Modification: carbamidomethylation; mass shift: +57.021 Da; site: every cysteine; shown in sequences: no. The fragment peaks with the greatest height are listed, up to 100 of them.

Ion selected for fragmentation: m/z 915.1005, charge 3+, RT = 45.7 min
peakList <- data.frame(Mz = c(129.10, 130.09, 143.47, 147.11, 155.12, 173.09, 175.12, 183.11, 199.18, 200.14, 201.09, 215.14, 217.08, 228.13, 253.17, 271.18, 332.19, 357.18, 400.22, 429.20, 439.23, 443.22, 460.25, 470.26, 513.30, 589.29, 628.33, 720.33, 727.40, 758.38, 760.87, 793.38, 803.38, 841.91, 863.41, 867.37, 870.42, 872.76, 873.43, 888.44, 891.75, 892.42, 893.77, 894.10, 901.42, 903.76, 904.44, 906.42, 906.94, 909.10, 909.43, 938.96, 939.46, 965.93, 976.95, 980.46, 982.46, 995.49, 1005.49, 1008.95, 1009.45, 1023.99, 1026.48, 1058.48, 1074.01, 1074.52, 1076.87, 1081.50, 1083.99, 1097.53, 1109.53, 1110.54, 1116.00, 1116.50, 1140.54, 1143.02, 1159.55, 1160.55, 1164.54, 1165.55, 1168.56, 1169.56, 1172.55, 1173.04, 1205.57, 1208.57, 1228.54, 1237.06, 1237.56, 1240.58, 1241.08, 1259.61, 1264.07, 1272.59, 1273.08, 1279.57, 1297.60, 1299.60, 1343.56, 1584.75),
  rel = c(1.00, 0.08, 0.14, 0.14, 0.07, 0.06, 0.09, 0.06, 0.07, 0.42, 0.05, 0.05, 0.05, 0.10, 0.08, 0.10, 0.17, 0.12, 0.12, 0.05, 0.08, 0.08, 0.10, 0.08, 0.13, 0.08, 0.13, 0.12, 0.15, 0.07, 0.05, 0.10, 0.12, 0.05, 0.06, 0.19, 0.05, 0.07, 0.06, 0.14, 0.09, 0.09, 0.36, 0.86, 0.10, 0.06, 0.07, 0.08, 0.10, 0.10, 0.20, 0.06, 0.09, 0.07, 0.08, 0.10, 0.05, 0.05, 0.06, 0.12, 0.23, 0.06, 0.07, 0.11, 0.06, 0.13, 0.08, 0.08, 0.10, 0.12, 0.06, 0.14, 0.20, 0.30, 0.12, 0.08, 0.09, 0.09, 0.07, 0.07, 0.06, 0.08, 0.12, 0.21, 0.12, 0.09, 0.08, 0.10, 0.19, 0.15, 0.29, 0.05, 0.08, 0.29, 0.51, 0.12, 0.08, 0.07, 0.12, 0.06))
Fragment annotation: y1-H2O (129.10), y1-NH3 (130.09), y1 (147.11), b2-NH3 (183.11), b2 (200.14), b3-H2O (253.17), b3 (271.18), y3 (332.19), b4 (400.22), internal AELD (429.20), y4-NH3 (443.22), y4 (460.25), b5 (513.30), y5 (589.29), b6 (628.33), y6 (720.33), b7 (727.40), b14²⁺ (758.38), y7-CH4SO (803.38), y7 (867.37), b16-H2O²⁺ (873.43), prec-CH4SO³⁺ (893.77), prec-CH4SO³⁺ M+1 (894.10), prec-H2O³⁺ (909.10), prec-NH3³⁺ (909.43), b17²⁺ (938.96), b17²⁺ M+1 (939.46), y17-CH4SO²⁺ (976.95), y8 (980.46), y17²⁺ (1008.95), y17²⁺ M+1 (1009.45), y18-CH4SO²⁺ (1026.48), y18²⁺ (1058.48), y9 (1081.50), y19-CH4SO²⁺ (1083.99), y19²⁺ (1116.00), y19²⁺ M+1 (1116.50), y20-CH4SO²⁺ (1140.54), b11 (1159.55), b11 M+1 (1160.55), y10-CH4SO (1164.54), y10-CH4SO M+1 (1165.55), y20²⁺ (1172.55), y20²⁺ M+1 (1173.04), y10 (1228.54), y21²⁺ (1237.06), y21²⁺ M+1 (1237.56), y22-CH4SO²⁺ (1240.58), y22-CH4SO²⁺ M+1 (1241.08), y22-NH3²⁺ (1264.07), y22²⁺ (1272.59), y22²⁺ M+1 (1273.08), y11-CH4SO (1279.57), y11 (1343.56), y13 (1584.75)
Top hit: AKAELDVSESELKDM[+15.9949]TIM[+15.9949]MEQGQK (confidence 95%)
Intensity explained: 72%
Backbone bonds with an ion: 17 of 23
Species: Caenorhabditis elegans
Measured neutral mass: 2742.280 Da
Order not shown by the fragments: A1-K2, S8-E11, L12-K13, G22-Q23

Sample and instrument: The sample under study is from Caenorhabditis elegans. Conditions of this sample: treatment: BS3 cross-linking; dose: 0.5 mM BS3; extract: in-gel trypsin digest of cross-linked bands. Cleavage enzyme: trypsin. Acquisition instrument: Orbitrap Ascend.